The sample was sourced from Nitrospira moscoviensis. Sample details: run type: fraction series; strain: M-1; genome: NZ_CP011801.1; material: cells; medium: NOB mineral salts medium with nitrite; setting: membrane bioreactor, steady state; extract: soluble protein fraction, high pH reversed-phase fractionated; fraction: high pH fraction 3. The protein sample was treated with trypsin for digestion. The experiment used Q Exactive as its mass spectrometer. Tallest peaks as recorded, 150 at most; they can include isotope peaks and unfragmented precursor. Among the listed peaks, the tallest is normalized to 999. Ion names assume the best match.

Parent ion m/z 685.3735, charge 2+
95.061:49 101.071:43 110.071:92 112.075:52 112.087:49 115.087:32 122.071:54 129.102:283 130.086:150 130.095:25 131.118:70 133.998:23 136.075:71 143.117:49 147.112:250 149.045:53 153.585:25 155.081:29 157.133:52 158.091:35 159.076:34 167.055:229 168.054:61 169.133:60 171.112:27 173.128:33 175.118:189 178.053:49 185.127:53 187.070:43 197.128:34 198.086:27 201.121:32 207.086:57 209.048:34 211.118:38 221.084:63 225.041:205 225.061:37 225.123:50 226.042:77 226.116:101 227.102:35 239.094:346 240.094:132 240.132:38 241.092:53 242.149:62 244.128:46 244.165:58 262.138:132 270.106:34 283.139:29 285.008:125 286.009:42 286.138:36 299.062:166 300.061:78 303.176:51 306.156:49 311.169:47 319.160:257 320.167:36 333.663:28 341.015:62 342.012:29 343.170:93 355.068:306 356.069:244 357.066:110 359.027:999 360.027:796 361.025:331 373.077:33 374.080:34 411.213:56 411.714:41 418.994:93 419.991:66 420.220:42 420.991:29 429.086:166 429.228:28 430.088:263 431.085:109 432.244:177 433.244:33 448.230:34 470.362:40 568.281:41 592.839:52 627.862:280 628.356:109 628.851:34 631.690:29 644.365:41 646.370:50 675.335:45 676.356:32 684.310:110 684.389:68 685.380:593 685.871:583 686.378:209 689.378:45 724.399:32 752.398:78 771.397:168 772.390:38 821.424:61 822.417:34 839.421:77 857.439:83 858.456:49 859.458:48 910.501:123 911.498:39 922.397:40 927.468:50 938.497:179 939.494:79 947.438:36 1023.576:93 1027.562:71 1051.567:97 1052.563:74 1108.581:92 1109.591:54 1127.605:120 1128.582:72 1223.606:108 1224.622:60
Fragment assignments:
101.071: imm Q
112.087: imm R-NH3
129.102: y1-H2O
130.086: y1-NH3
147.112: y1
159.076: a2
187.070: b2
244.128: y2-H2O
262.138: y2
286.138: internal LGD
319.160: y3
343.170: b3
411.213: b8-H2O++
411.714: b8-H2O++ iso1
420.220: b8++
432.244: y4
433.244: y4 iso1
568.281: b5
627.862: y12++
689.378: y7
752.398: b7
821.424: b8-H2O
910.501: a9
911.498: a9 iso1
938.497: b9
939.494: b9 iso1
1027.562: y10
Candidates, best first:
- DARPQIASVLGDK (prob. 99%)
Chemical formula: C58H100N18O20
Matched intensity: 20%
Backbone bonds with an ion: 11 of 12
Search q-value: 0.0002
Measured neutral mass: 1368.732 Da